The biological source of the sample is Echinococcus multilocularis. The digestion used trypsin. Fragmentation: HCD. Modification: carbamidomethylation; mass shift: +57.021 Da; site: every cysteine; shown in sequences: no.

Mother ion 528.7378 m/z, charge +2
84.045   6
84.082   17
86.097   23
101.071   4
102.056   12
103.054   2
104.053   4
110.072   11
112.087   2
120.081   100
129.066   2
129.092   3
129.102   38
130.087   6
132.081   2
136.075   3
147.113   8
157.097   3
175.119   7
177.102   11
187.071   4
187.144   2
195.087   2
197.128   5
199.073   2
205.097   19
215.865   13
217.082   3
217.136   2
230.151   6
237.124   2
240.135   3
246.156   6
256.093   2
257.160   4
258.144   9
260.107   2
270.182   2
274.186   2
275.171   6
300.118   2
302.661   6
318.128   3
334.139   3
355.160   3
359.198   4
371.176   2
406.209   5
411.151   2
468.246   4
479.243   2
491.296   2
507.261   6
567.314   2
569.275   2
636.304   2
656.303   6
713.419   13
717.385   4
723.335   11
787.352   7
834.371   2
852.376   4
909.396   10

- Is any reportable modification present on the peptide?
  Modifications to report: none.

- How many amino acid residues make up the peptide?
  The peptide is 9 residues long.

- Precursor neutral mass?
  The neutral mass is 1055.461 Da, from (m/z − 1.00728) × 2.

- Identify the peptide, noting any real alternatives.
  FGESETMQK (confidence 99%)

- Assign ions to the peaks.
  84.045	imm E-H2O
84.082	imm K-NH3
101.071	imm Q
102.056	imm E
104.053	imm M
120.081	imm F
129.102	y1-H2O+
130.087	y1-NH3+
147.113	y1+
177.102	a2+
187.071	internal GE
199.073	internal ES-H2O
205.097	b2+
217.082	internal ES
257.160	y2-H2O+
258.144	y2-NH3+
260.107	internal MQ
275.171	y2+
300.118	internal SET-H2O
318.128	internal SET
334.139	b3+
406.209	y3+
507.261	y4+
636.304	y5+
723.335	y6+
834.371	y7-H2O+
852.376	y7+
909.396	y8+

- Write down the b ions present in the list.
  b2 and b3.

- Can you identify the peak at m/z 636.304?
  Ion y5+ is the peak at m/z 636.304: the last 5 residues (ETMQK), charge 1+.

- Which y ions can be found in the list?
  y1, y2, y3, y4, y5, y6, y7 and y8.

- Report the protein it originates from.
  Tumor protein d52 (EmuJ_000950000, A0A068YHX5), residues 95 to 103.